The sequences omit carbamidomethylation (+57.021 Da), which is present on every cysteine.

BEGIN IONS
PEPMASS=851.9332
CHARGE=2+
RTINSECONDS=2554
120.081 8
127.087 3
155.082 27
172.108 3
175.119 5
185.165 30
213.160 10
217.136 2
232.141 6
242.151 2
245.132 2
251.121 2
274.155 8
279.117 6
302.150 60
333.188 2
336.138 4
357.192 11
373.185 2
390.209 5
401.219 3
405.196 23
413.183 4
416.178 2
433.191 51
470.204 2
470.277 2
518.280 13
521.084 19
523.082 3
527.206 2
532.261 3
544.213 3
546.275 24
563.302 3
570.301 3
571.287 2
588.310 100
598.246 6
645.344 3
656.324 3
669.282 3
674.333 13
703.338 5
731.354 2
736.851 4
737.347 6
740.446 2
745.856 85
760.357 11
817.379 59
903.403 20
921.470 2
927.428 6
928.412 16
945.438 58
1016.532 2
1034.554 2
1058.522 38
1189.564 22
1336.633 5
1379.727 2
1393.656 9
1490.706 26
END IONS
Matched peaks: 588.310 is y6; 745.856 is y15^2; 302.150 is int(PGF); 817.379 is y9; 945.438 is y10; 433.191 is int(PGFM); 1058.522 is y11; 185.165 is a2; 155.082 is int(PG); 1490.706 is y15; 546.275 is int(PGFMI); 1189.564 is y12; 928.412 is y10-NH3; 674.333 is int(PGFMIQ); 760.357 is y8; 213.160 is b2; 1393.656 is y14; 120.081 is imm. F; 927.428 is y10-H2O; 737.347 is y15-NH3^2; 232.141 is y2; 279.117 is int(FM); 1336.633 is y13; 390.209 is y4; 175.119 is y1; 703.338 is y7; 336.138 is int(GFM); 736.851 is y15-H2O^2; 645.344 is b6; 127.087 is int(PG-CO); 570.301 is y6-H2O; 217.136 is int(MI-CO); 571.287 is y6-NH3; 242.151 is int(IQ); 373.185 is y4-NH3; 333.188 is y3; 245.132 is int(MI); 251.121 is int(FM-CO)
Best hit: VIPGFMIQGGDPTGTGR
Assignment confidence: high, 99%
Mods: none
Molecular formula: C74H119N21O23S
Precursor mass error: +0.6 ppm
Intensity explained: 83%
Bonds covered: 14 of 16
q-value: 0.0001
Measured neutral mass: 1701.852 Da

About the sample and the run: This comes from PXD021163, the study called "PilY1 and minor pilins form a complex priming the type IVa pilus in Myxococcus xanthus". Organism(s): Myxococcus xanthus DK 1622. Cleavage enzyme: trypsin. The mass spectrometer used for acquisition was Q Exactive.